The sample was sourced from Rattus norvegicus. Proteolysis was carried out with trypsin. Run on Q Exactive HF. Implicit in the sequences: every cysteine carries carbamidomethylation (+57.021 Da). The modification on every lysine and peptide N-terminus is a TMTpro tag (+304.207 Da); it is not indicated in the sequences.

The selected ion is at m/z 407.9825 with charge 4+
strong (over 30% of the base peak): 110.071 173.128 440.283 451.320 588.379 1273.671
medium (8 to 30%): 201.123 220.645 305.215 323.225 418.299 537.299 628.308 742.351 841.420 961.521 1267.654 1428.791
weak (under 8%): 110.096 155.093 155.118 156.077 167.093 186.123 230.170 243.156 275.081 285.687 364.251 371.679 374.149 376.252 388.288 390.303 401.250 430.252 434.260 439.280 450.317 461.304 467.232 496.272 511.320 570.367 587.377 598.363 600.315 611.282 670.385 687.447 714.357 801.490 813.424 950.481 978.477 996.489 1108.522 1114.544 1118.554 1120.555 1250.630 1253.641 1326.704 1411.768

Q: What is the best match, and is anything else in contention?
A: TVYCNVHK - very high, 99%

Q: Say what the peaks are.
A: 110.071: immonium H | 588.379: y2 | 451.320: y1 | 305.215: intact tag | 961.521: y5 | 687.447: y3 | 401.250: y4++ | 570.367: y2-H2O | 374.149: internal CNV | 801.490: y4

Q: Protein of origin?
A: Transcription intermediary factor 1-beta (Trim28, O08629), residues 208 to 215; number of other genes with the same peptide: 1.

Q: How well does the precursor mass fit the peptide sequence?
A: Taking 407.9823 as the calculated m/z, the error equals +0.5 ppm.

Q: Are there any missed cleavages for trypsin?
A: Missed sites: 0.